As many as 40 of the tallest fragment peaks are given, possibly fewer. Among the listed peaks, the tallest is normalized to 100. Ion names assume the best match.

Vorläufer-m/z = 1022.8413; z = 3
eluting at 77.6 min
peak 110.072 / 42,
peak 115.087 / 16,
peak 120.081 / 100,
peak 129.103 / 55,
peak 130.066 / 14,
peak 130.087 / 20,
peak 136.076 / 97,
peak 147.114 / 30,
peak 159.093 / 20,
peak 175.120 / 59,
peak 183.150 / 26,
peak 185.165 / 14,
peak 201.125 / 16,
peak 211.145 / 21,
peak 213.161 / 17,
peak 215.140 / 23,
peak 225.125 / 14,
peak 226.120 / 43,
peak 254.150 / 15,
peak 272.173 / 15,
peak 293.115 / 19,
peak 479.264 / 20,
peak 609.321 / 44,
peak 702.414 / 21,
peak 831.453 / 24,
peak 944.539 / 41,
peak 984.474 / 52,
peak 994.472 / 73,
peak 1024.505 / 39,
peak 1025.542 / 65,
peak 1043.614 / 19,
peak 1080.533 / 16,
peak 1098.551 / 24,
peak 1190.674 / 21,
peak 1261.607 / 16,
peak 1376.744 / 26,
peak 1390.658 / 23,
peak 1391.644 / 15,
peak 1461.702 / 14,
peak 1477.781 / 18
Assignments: 110.072 is imm H; 120.081 is imm F; 129.103 is y1-H2O; 130.087 is y1-NH3; 136.076 is imm Y; 147.114 is y1; 185.165 is int(VL-CO); 213.161 is int(VL); 226.120 is int(QP); 293.115 is int(YE); 609.321 is b5; 702.414 is y6; 831.453 is y7; 944.539 is y8; 1043.614 is y9; 1080.533 is b10-H2O; 1098.551 is b10; 1190.674 is y10; 1261.607 is b11; 1376.744 is y12; 1390.658 is b12; 1461.702 is b13; 1477.781 is y13
Peptide matches: {"VMIHQPASSFYEAQTGEFVLEAEELLK": "very strong"}
Precursor mass error: -1.1 ppm
Matched intensity: 60%
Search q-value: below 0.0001
Measured neutral mass: 3065.502 Da

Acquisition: Protein digestion was performed with trypsin. Dissociation method: HCD.